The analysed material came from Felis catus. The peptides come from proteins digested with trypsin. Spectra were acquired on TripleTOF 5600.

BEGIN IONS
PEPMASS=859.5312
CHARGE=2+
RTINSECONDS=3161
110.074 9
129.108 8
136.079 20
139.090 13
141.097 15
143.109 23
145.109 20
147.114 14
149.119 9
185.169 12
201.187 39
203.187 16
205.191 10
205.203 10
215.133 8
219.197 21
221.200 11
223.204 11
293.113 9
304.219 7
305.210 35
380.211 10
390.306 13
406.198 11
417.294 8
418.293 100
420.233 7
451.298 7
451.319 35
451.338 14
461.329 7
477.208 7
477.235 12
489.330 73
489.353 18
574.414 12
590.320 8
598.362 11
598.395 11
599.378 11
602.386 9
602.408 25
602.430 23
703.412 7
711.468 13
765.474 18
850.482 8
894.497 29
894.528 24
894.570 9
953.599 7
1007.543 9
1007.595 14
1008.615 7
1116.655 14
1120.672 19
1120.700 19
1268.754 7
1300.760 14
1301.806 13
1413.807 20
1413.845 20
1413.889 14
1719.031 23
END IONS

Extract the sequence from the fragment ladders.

Neutral mass 1717.048 Da (precursor m/z 859.5312, 2+).

y series read C-terminus first; origin at water plus a proton (19.018):
y1 451.319: +432.301 = K(+304.21)
y2 598.395: +147.076 = F
y3 711.468: +113.073 = L/I
y5 953.599: +242.131 = a gap that may be E + L/I (this step gives no order)
y6 1116.655: +163.056 = Y
y8 1300.760: +184.105 = a gap that may be A + L/I (this step gives no order)
What is left from the last y ion to MH+: 417.30 = L/I with the terminal +304.21

In the b series, reading runs from the N-terminus and begins at a proton (1.007):
b1 418.293: +417.286 = L/I with the terminal +304.21
b2 489.330: +71.037 = A
b3 602.408: +113.078 = L/I
b4 765.474: +163.066 = Y
b5 894.528: +129.054 = E
b6 1007.595: +113.067 = L/I
The gap from the last b ion to the whole peptide (MH+, less water) is 692.45, which corresponds to an unresolved gap

The sequence assigned to this spectrum is (+304.21)-IAIYELLFK(+304.21), and its computed mass is 1717.064 Da. The steps do not tell L from I, so the letters chosen there are not shown by the ladders.

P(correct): 99%
Fragment ions: cleaved tag = 305.21, a1 = 390.31, internal IYE = 406.20, b1 = 418.29, y1 = 451.32, a2 = 461.33, internal AIYE = 477.24, b2 = 489.33, a3 = 574.41, y2 = 598.40, b3 = 602.41, y3 = 711.47, b4 = 765.47, b5 = 894.53, y5 = 953.60, b6 = 1007.60, y6 = 1116.66, b7 = 1120.70, y8 = 1300.76